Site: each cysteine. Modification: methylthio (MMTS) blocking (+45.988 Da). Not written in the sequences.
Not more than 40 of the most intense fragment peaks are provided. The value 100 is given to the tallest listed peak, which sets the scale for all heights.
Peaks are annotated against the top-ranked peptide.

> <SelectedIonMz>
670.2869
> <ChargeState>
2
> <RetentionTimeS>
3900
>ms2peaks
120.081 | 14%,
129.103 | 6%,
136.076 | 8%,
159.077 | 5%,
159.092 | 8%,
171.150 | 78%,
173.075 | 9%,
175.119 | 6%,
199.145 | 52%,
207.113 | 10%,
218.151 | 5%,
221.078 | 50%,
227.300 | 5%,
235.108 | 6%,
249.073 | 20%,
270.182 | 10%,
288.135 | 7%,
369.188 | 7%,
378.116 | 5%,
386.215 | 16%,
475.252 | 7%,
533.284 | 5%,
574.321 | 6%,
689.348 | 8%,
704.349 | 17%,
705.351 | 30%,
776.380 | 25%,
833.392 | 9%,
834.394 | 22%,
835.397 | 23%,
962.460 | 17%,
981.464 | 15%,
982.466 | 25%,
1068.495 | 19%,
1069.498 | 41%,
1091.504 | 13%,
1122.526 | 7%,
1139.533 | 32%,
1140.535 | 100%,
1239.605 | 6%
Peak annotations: 218.15 = y2+ +AK, 475.25 = y4+ +QE, 574.32 = y5+ +V, 689.35 = y6+ +D, 776.38 = y7+ +S, 962.46 = y8+ +W, 1091.50 = y9+ +E, 249.07 = b2+ +CV, 378.12 = b3+ +E, 129.10 = y1-H2O+, 221.08 = a2+, 159.09 = imm(W)
Plausible peptides:
1. CVEWSDVQEAK: secure
Modified residues: only the fixed ones; Chemical formula: C56H86N14O20S2; Monoisotopic mass: 1338.5584 Da; Precursor mass error: +0.6 ppm; Matched intensity: 22%; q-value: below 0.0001; Neutral mass: 1338.559 Da; Order not shown by the fragments: C1-V2, Q8-E9, A10-K11

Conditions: The sample analysed here came from Arabidopsis thaliana. Recorded for this sample: strain: Col-0; material: seedlings, 7-day-old; extract: streptavidin pull-down of biotinylated proteins, on-bead trypsin digest. Proteins were digested with trypsin. Note that the data were acquired on Orbitrap Exploris 480 with HCD fragmentation.